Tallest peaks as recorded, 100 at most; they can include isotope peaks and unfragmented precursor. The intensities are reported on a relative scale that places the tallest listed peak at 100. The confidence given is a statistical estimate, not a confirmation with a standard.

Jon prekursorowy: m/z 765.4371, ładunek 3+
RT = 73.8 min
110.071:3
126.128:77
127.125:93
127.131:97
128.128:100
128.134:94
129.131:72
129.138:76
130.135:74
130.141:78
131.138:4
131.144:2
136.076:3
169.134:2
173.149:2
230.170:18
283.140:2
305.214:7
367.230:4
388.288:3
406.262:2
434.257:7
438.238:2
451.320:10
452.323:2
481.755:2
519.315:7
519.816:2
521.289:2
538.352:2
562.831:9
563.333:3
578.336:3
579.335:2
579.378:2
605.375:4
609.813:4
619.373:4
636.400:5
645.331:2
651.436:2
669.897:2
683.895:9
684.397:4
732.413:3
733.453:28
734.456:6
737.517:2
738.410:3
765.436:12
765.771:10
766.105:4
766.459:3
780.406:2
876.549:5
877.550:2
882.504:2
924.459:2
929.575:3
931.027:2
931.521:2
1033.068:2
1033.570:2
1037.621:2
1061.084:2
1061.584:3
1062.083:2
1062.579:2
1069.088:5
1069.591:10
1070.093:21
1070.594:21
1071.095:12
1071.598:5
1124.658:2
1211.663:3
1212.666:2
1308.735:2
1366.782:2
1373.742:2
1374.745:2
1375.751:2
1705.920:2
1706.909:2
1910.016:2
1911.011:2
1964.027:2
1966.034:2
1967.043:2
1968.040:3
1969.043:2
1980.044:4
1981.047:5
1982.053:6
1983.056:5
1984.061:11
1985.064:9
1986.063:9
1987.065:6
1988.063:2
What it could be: {"(tmtpro)-ESTGTSGPLQRPQLSK(tmtpro)": "probable, 90%"}
Elemental formula: C86[13C]14H170N24[15N]4O32
Mass error: +0.3 ppm
Bond coverage: 8 of 15
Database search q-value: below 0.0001
Protein: Non-homologous end-joining factor 1 (NHEJ1, Q9H9Q4)
Neutral mass: 2293.289 Da
Residues the ladder does not order: T3-T5, S6-G7, P8-R11, P12-Q13
Identified fragments: y1 = 451.320, y2 = 538.352, y3 = 651.436, y5 = 876.549, y15²⁺ = 931.027, b1 = 434.257, b2 = 521.289, b5 = 780.406, b7 = 924.459, a1 = 406.262, precursor³⁺ = 765.436, whole tag = 305.214, tag reporter = 126.128, tag reporter = 127.125, tag reporter = 127.131, tag reporter = 128.128, tag reporter = 128.134, tag reporter = 129.131, tag reporter = 129.138, tag reporter = 130.135, tag reporter = 130.141, tag reporter = 131.138, tag reporter = 131.144, y1 M+1 = 452.323, precursor³⁺ M+1 = 765.771, precursor³⁺ M+2 = 766.105, y5 M+1 = 877.550, y15²⁺ M+1 = 931.521
Further peaks fit a co-eluting peptide: (tmtpro)-K(tmtpro)GQDSIEPVPGQK(tmtpro) (3+), giving y2 = 579.378, y3 = 636.400, y4 = 733.453, y6 = 929.575, b4 = 1037.621, b5 = 1124.658, b7 = 1366.782

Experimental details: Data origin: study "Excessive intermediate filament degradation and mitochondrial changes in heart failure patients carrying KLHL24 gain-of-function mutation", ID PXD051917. The sample analysed here came from Homo sapiens. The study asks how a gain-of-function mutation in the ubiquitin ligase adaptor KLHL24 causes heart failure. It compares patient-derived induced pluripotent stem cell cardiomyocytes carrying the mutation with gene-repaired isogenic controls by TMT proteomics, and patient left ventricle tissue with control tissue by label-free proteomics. The digestion used trypsin. Instrument used: Orbitrap Exploris 480. Fragmentation used: HCD.